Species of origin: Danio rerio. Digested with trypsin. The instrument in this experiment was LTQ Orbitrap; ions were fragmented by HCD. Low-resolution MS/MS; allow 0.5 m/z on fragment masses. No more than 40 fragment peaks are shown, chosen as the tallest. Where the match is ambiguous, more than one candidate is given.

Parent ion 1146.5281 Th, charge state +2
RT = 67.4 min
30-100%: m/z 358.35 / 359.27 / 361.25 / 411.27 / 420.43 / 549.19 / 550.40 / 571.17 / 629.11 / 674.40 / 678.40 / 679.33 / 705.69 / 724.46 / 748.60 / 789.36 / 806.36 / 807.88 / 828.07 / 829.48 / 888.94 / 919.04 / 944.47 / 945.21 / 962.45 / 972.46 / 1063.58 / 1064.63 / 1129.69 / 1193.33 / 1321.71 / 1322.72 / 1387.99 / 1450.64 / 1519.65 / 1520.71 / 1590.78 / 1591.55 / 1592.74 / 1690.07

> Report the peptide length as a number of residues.
The peptide is 20 residues long.

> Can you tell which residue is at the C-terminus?
Lysine, symbol K.

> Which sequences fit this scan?
LC[Carbamidomethyl]AEEVAAQEQTGQVEEC[Carbamidomethyl]LK
Certainty: very high, 98%

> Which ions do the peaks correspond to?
{"420.43": "y3", "549.19": "y4", "678.40": "y5", "962.45": "y8", "1063.58": "y9", "1519.65": "y13", "1590.78": "y14", "972.46": "b9", "944.47": "a9 or y8-H2O"}

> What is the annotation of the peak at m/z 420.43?
The peak at m/z 420.43 comes from y3, that is, the last 3 residues (CLK), charge 1+.